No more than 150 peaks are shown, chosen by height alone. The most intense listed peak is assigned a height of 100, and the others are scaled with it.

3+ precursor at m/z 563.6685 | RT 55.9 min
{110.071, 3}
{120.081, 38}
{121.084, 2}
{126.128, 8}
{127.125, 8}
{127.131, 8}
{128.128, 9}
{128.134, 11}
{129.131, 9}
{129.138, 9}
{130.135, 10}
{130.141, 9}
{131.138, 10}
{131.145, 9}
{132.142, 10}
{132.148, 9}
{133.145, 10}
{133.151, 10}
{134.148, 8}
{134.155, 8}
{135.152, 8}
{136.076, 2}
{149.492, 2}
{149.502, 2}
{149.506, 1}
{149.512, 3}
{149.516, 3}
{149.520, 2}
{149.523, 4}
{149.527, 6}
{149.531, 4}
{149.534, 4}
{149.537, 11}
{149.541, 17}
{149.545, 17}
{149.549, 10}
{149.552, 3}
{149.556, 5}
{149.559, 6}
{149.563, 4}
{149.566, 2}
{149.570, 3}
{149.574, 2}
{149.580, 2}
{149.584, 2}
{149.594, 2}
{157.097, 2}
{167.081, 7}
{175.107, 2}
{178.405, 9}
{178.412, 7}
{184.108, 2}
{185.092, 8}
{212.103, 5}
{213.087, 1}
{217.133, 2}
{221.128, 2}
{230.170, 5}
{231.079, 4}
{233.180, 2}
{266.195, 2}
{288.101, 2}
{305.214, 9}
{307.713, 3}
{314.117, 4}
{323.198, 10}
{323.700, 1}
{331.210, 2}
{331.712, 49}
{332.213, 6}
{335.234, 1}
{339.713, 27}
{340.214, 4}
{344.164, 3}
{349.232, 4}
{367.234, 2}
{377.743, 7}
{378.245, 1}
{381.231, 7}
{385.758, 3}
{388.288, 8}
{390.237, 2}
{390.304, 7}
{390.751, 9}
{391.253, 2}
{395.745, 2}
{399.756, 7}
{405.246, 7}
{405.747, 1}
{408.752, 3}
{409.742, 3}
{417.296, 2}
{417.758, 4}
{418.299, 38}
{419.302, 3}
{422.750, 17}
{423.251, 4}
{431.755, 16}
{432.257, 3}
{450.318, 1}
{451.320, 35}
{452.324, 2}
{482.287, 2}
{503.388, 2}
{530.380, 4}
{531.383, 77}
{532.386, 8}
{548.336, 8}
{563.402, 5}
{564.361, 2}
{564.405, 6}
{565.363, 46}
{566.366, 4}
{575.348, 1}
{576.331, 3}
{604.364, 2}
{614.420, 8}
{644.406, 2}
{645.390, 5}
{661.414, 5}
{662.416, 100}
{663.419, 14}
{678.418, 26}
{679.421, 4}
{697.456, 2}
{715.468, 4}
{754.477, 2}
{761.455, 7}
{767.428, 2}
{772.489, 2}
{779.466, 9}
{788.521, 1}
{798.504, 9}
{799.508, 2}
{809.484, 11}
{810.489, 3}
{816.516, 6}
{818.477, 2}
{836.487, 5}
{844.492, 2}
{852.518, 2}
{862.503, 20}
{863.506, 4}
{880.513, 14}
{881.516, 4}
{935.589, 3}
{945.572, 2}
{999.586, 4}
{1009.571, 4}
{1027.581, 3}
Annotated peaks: 451.320: y1 +K[+304.2071]; 565.363: y2 +N; 662.416: y3 +P; 331.712: y3^2; 809.484: y4 +F; 405.246: y4^2; 418.299: b1 +[+304.2071]-I; 531.383: b2 +L; 678.418: b3 +M[+15.9949]; 779.466: b4 +T; 880.513: b5 +T; 1027.581: b6 +F; 548.336: y2-NH3; 644.406: y3-H2O; 645.390: y3-NH3; 323.198: y3-NH3^2; 614.420: b3-CH4SO; 715.468: b4-CH4SO; 761.455: b4-H2O; 816.516: b5-CH4SO; 862.503: b5-H2O; 1009.571: b6-H2O; 390.304: a1; 503.388: a2; 852.518: a5; 999.586: a6; 184.108: internal PN-CO; 212.103: internal PN; 120.081: F immonium; 305.214: intact tag; 126.128: tag reporter; 127.125: tag reporter; 127.131: tag reporter; 128.128: tag reporter; 128.134: tag reporter; 129.131: tag reporter; 129.138: tag reporter; 130.135: tag reporter; 130.141: tag reporter; 131.138: tag reporter; 131.145: tag reporter; 132.142: tag reporter; 132.148: tag reporter; 133.145: tag reporter; 133.151: tag reporter; 134.148: tag reporter; 134.155: tag reporter; 135.152: tag reporter; 121.084: F immonium isotope; 323.700: y3-NH3^2 isotope; 332.213: y3^2 isotope; 405.747: y4^2 isotope; 419.302: b1 isotope; 452.324: y1 isotope; 532.386: b2 isotope; 566.366: y2 isotope; 663.419: y3 isotope; 679.421: b3 isotope; 810.489: y4 isotope; 863.506: b5-H2O isotope; 881.516: b5 isotope
ID: [+304.2071]-ILM[+15.9949]TTFPNK[+304.2071]
Match confidence: 99%
Next best: none close
Elemental formula: C65[13C]14H131N13[15N]4O20S
Precursor mass error: +0.5 ppm
Cleavages seen: 8 of 8
Organism: Homo sapiens

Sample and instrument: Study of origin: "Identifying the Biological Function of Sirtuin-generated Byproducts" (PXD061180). Origin (species): Homo sapiens. Experimental condition: strain: HCT116; material: cell lysate; extract: soluble fraction after 48-58 °C heat gradient; multiplexed treatments: water control, O-acetyl-ADP-ribose, ADP-ribose, nicotinamide, NAD, AMP (1 mM each). Digestion: trypsin. Acquisition: HCD on Orbitrap Fusion Lumos.